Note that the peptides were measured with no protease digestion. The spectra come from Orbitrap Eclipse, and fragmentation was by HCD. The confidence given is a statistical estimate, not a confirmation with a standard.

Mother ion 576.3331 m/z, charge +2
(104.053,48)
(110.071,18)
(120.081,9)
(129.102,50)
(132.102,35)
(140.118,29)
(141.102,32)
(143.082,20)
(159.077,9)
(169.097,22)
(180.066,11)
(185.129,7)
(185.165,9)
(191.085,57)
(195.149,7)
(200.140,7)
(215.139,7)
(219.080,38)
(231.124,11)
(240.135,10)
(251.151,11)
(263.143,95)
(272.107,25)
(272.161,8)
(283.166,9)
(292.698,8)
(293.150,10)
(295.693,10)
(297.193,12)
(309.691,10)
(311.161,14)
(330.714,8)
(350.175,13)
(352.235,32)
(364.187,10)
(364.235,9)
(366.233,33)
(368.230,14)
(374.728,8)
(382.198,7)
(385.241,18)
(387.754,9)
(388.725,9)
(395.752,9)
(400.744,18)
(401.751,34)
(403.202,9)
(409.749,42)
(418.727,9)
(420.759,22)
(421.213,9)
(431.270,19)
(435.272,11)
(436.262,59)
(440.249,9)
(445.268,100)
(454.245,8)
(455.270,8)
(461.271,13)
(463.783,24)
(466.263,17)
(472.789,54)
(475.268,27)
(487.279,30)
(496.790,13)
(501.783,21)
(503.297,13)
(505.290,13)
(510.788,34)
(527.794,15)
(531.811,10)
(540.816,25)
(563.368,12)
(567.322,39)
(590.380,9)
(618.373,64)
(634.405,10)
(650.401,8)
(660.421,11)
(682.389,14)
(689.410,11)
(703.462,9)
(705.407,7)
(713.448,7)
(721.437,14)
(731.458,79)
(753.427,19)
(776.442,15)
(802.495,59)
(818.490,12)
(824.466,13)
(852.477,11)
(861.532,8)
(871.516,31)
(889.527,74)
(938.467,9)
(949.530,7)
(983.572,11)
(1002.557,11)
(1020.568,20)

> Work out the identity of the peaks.
132.102 y1
263.143 y2
350.175 y3
421.213 y4
983.572 y9
540.816 y10++
169.097 b2
240.135 b3
368.230 b4
505.290 b5
618.373 b6
309.691 b6++
731.458 b7
366.233 b7++
802.495 b8
401.751 b8++
889.527 b9
445.268 b9++
1020.568 b10
510.788 b10++
403.202 y4-H2O
531.811 y10-H2O++
487.279 b5-H2O
713.448 b7-H2O
871.516 b9-H2O
436.262 b9-H2O++
1002.557 b10-H2O
501.783 b10-H2O++
141.102 a2
590.380 a6
703.462 a7
861.532 a9
159.077 internal-AS
185.129 internal-IA
191.085 internal-SM-CO
200.140 internal-AK
219.080 internal-SM
251.151 internal-HL
272.161 internal-IAS
297.193 internal-PAK
364.235 internal-HLI
435.272 internal-HLIA
660.421 internal-PAKHLI
104.053 Imm-M
110.071 Imm-H

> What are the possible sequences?
APAKHLIASML (99%)

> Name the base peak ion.
The peak at m/z 445.268 is b9++: the first 9 residues (APAKHLIAS), charge 2+.

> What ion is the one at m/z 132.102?
m/z 132.102 is identified as y1, representing the last residue (L), charge 1+.